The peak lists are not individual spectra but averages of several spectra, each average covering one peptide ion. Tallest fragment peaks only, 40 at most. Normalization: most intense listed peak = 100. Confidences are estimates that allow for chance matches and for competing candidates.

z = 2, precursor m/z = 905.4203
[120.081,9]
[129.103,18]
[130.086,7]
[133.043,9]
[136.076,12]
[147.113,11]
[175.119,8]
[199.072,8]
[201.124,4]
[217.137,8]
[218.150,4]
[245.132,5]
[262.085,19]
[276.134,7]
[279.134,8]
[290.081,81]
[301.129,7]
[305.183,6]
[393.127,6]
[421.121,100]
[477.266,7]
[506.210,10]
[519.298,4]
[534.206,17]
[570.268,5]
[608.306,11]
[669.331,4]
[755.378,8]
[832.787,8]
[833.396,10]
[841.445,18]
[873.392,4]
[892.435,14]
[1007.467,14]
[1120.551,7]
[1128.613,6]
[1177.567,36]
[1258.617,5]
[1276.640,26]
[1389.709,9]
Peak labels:
mz,ion
120.081,imm(F)
129.103,y1-H2O
130.086,y1-NH3
133.043,a1
147.113,y1
201.124,y2-NH3
217.137,internal MI-CO
218.150,y2
245.132,internal MI
262.085,a2
290.081,b2
305.183,y3
393.127,a3
421.121,b3
477.266,y5
506.210,a4
534.206,b4
608.306,y6
755.378,y7
892.435,y8
1007.467,y9
1120.551,y10
1177.567,y11
1258.617,y12-H2O
1276.640,y12
1389.709,y13
Candidate sequences: {"C[Carbamidomethyl]EMIVGIDHFMTASAK": "near certain"}
Monoisotopic mass: 1808.8259 Da
Protein match: Probable dimethyl sulfoxide reductase chain YnfF (ynfF, P77783)
Location: 495-510
Organism: Escherichia coli

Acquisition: Species of origin: Escherichia coli. Frag. method: HCD.